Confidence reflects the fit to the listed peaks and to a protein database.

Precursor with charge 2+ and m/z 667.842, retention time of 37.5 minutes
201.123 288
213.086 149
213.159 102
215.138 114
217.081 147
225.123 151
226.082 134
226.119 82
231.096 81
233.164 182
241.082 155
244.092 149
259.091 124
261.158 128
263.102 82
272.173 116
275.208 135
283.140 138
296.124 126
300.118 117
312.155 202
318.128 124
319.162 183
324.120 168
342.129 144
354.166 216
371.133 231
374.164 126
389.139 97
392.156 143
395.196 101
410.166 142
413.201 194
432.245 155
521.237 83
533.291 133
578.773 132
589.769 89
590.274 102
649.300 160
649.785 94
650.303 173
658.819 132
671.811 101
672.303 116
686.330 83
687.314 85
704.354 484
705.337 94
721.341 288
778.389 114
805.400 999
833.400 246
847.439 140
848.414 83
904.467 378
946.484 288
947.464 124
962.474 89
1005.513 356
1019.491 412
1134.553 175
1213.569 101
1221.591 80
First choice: LSETVTGNTLGDK
Est. probability: 0.99
Next best: none found
Calculated mass: 1333.6725 Da | Share of listed intensity explained: 37% | Backbone bonds with an ion: 9 of 12 | Observed mass: 1333.669 Da | Order taken from the database: G7-N8, G11-K13
What each peak is:
319.16  y3
432.25  y4
533.29  y5
704.35  y7
805.40  y8
904.47  y9
1005.51  y10
1134.55  y11
1221.59  y12
201.12  b2
312.16  b3-H2O
413.20  b4-H2O
300.12  SET-H2O internal
318.13  SET internal
374.16  TGNT internal

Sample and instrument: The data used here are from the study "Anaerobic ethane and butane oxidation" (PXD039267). Sample details: organism: enrichment culture dominated by Candidatus Alkanivorans nitratireducens; material: enrichment culture cells; treatment: butane and nitrate; time: Phase 2 (nitrite reduction after nitrate depletion); setting: anaerobic bioreactor. Peptides were generated by digestion with trypsin. The spectra come from Q Exactive, and fragmentation was by HCD.